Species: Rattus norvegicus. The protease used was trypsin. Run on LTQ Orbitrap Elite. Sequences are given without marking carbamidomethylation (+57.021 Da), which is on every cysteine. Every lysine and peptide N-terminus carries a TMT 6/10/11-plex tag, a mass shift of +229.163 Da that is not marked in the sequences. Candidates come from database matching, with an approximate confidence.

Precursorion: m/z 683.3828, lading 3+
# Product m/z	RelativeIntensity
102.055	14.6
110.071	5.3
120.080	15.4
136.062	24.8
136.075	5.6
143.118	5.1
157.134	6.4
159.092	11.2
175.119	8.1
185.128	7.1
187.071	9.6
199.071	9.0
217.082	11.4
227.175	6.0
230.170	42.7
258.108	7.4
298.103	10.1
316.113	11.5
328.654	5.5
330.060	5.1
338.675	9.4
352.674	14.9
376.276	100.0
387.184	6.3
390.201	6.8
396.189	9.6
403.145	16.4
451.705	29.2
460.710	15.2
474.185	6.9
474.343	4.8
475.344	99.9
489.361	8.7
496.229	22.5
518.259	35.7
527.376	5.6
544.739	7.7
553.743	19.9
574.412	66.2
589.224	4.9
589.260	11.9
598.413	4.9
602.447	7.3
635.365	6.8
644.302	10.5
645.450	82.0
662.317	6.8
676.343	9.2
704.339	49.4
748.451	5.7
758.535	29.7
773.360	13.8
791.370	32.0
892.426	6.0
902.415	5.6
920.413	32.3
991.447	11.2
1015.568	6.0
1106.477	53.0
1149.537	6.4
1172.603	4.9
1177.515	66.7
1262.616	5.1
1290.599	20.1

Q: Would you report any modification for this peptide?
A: No modifications to list.

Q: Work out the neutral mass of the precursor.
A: Result 2047.127 Da; calc: (m/z − 1.00728) × 3.

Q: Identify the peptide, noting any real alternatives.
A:
- CQWSEADALLAVVK 0.99

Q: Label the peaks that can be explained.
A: imm E 102.055, internal AL-CO 157.134, imm W 159.092, internal AL 185.128, internal AD 187.071, internal SE-H2O 199.071, internal SE 217.082, internal LL 227.175, whole tag 230.170, internal ADA 258.108, internal EAD-H2O 298.103, internal EAD 316.113, y1 376.276, b1 390.201, internal SEAD 403.145, y2 475.344, b2 518.259, y3 574.412, y4 645.450, a3 676.343, b3 704.339, y5 758.535, b4-H2O 773.360, b4 791.370, b5 920.413, b6 991.447, b7 1106.477, b8 1177.515, b9 1290.599

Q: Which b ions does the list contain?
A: b1, b2, b3, b4, b5, b6, b7, b8 and b9.

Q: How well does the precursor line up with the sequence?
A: Calc. m/z 683.3799, error +4.3 ppm.